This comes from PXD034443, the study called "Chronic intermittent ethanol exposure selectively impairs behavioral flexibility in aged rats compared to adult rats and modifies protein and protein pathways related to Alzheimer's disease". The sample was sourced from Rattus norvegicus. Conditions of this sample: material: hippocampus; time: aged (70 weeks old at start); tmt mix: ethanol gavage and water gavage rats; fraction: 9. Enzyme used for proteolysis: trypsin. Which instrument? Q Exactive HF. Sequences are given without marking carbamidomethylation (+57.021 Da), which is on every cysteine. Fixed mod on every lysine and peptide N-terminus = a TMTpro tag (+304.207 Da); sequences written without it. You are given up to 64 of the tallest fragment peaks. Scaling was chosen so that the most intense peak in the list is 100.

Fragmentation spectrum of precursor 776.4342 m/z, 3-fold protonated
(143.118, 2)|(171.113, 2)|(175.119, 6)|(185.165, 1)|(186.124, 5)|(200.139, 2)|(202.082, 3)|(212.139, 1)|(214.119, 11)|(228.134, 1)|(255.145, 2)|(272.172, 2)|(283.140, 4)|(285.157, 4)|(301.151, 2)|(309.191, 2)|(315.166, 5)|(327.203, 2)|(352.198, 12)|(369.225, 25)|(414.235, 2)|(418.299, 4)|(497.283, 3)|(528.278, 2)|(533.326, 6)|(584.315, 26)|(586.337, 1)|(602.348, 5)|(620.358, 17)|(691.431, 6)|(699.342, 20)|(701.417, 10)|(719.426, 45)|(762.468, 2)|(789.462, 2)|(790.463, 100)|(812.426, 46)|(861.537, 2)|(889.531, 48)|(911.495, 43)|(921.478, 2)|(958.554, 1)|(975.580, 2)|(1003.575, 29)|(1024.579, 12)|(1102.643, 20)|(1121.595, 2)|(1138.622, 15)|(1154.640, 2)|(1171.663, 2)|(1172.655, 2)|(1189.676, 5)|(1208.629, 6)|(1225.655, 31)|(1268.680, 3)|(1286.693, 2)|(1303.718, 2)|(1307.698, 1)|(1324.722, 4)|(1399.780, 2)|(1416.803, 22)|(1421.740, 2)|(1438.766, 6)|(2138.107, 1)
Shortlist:
1. IDSVAVNVSNLVLDSQPPR: 0.99
Mods: only the fixed ones
Formula: C95[13C]7H172N26[15N]2O33
Theoretical neutral mass: 2326.2817 Da
Cleavages seen: 18 of 18
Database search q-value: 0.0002
Residues the ladder does not order: none
Fragment assignments:
| m/z | ion |
|---|---|
| 790.463 | b5 |
| 889.531 | b6 |
| 812.426 | y7 |
| 719.426 | b4 |
| 911.495 | y8 |
| 1225.655 | y11 |
| 1003.575 | b7 |
| 584.315 | y5 |
| 369.225 | y3 |
| 1416.803 | b11 |
| 699.342 | y6 |
| 1102.643 | b8 |
| 620.358 | b3 |
| 1138.622 | y10 |
| 1024.579 | y9 |
| 352.198 | y3-NH3 |
| 214.119 | internal VN |
| 701.417 | b4-H2O |
| 691.431 | a4 |
| 533.326 | b2 |
| 175.119 | y1 |
| 1208.629 | y11-NH3 |
| 1438.766 | y13 |
| 186.124 | internal VN-CO |
| 1189.676 | b9 |
| 602.348 | b3-H2O |
| 315.166 | internal SNL |
| 1324.722 | y12 |
| 285.157 | internal AVN |
| 283.140 | internal NVS-H2O |
| 418.299 | b1 |
| 497.283 | y4 |
| 202.082 | internal SN |
| 1121.595 | y10-NH3 |
| 272.172 | y2 |
| 1399.780 | b11-NH3 |
| 1303.718 | b10 |
| 861.537 | a6 |
| 143.118 | internal VA-CO |
| 1421.740 | y13-NH3 |
| 1286.693 | b10-NH3 |
| 762.468 | a5 |
| 1172.655 | b9-NH3 |
| 414.235 | internal VSNL |
| 327.203 | internal NLV |
| 171.113 | internal VA |
| 255.145 | y2-NH3 |
| 975.580 | a7 |
| 200.139 | internal NL-CO |
| 301.151 | internal NVS |
| 1171.663 | b9-H2O |
| 228.134 | internal NL |
| 1307.698 | y12-NH3 |